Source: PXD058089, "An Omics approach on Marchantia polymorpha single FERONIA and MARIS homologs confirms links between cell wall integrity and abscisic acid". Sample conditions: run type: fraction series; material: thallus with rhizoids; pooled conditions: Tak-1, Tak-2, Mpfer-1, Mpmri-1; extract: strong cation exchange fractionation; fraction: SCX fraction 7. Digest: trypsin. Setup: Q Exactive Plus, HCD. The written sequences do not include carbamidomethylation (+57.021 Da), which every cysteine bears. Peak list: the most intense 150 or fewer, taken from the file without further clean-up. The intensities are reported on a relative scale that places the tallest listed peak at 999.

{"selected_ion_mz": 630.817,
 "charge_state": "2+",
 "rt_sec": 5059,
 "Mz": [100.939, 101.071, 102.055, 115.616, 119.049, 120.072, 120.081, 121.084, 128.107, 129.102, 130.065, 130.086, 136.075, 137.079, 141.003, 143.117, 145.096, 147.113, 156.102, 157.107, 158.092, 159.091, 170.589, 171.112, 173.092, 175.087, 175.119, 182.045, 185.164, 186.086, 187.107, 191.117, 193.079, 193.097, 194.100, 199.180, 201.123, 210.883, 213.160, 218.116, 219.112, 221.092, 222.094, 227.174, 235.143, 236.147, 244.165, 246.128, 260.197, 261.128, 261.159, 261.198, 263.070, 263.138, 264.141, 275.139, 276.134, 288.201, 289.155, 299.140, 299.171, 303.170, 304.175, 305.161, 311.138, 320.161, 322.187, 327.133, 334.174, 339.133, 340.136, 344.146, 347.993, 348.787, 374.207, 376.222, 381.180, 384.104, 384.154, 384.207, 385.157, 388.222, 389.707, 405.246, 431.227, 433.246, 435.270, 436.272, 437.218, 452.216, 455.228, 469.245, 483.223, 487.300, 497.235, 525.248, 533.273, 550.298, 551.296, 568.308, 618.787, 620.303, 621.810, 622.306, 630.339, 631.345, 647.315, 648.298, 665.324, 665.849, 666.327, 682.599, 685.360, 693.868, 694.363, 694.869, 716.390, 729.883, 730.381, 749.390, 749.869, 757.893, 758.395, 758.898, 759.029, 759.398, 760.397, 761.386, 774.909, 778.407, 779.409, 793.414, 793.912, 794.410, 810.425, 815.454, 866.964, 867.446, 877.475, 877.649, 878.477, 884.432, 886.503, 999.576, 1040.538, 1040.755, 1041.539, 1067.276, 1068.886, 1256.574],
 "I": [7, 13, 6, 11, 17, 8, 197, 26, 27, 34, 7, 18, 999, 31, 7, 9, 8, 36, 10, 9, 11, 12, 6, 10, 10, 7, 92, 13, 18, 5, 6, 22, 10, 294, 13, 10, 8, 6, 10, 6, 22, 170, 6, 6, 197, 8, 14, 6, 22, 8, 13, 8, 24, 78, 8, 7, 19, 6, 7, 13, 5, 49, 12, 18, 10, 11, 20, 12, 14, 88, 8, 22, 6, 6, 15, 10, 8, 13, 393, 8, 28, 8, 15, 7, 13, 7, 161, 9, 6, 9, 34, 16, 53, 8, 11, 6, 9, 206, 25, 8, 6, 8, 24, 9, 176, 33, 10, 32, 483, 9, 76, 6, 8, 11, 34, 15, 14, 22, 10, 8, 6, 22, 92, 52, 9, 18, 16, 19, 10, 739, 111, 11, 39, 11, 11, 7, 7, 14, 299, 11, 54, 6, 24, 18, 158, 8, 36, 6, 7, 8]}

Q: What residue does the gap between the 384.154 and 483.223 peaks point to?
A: A residue mass of 99.068, that of valine (V), matches the observed gap of 99.069.

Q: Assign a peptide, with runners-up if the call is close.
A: GYYVLN(deam)DIFR
Est. probability: 0.99
Close rivals: none found

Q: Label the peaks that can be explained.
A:
m/z 120.081: immonium F
m/z 121.084: immonium F+i
m/z 136.075: immonium Y
m/z 137.079: immonium Y+i
m/z 157.107: y1-18
m/z 158.092: y1-17
m/z 175.119: y1
m/z 185.164: int VL-28
m/z 193.097: a2
m/z 194.100: a2+i
m/z 213.160: int VL
m/z 221.092: b2
m/z 222.094: b2+i
m/z 235.143: int YV-28
m/z 236.147: int YV-28+i
m/z 261.159: int IF
m/z 263.138: int YV
m/z 264.141: int YV+i
m/z 299.140: int YY-28
m/z 304.175: y2-18
m/z 305.161: y2-17
m/z 322.187: y2
m/z 327.133: int YY
m/z 344.146: int LN(deam)D
m/z 376.222: int YVL
m/z 384.154: b3
m/z 385.157: b3+i
m/z 389.707: y6^2
m/z 435.270: y3
m/z 436.272: y3+i
m/z 455.228: a4
m/z 483.223: b4
m/z 533.273: y4-17
m/z 550.298: y4
m/z 551.296: y4+i
m/z 621.810: p-18^2
m/z 622.306: p-18^2+i
m/z 647.315: y5-18
m/z 648.298: y5-17
m/z 665.324: y5
m/z 666.327: y5+i
m/z 761.386: y6-17
m/z 778.407: y6
m/z 779.409: y6+i
m/z 877.475: y7
m/z 878.477: y7+i
m/z 1040.538: y8
m/z 1041.539: y8+i

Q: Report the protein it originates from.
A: NTF2 domain-containing protein (AXG93_1593s1500, A0A176WNK1), residues 126 to 135.

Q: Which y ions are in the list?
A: y1, y2, y3, y4, y5, y6, y7 and y8.

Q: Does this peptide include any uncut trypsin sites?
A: Count: 0.

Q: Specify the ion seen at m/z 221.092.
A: m/z 221.092: b2, the first 2 residues (GY), charge 1+.